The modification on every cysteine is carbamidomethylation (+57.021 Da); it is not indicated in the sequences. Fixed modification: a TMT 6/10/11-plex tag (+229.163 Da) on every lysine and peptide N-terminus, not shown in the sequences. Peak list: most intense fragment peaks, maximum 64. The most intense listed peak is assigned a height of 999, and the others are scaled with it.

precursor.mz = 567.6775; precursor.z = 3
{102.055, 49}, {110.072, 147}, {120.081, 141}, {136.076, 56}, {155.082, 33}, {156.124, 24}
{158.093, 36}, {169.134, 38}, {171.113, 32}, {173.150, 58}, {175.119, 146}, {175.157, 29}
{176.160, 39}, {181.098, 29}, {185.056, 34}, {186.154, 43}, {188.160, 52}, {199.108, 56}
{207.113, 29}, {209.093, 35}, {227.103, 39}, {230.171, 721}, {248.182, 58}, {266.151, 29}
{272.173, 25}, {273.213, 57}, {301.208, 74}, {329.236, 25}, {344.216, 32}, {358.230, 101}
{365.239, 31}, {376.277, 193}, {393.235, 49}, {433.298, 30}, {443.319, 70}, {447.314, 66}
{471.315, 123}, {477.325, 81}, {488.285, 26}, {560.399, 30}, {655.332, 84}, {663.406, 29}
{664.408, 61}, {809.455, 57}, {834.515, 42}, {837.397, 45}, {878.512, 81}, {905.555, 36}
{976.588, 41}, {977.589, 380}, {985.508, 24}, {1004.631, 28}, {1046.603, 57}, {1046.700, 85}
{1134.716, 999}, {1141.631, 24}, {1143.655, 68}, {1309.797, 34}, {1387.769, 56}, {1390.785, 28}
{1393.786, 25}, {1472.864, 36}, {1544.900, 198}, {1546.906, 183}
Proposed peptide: YFDEKIAK
Confidence in the match: probable
Mods: only the fixed ones
Chemical formula: C72[13C]12H132N13[15N]3O20
Theoretical neutral mass: 1700.0117 Da
Intensity explained: 27%
Cleavages seen: 5 of 7
Protein: D-beta-hydroxybutyrate dehydrogenase, mitochondrial (BDH1, Q02338)
Location: 276-283
Peak identities: 376.277 = y1, 447.314 = y2, 560.399 = y3, 1046.700 = y5, 393.235 = b1, 655.332 = b3, 1141.631 = b5, 365.239 = a1, 102.055 = Imm-E, 120.081 = Imm-F, 136.076 = Imm-Y, 230.171 = tag ion

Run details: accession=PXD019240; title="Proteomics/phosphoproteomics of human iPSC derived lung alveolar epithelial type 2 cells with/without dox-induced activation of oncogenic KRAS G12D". The biological source of the sample is Homo sapiens. Experimental condition: strain: iPSC line with NKX2-1 GFP and SFTPC tdTomato reporters; material: iPSC-derived alveolar epithelial type 2 cells; genotype: doxycycline-inducible KRAS G12D in AAVS1; extract: whole proteome; tmt mix: doxycycline vs vehicle. The protease used was trypsin. Which instrument? Q Exactive HF-X. The software merged each recognised isotope cluster into one peak at charge 1.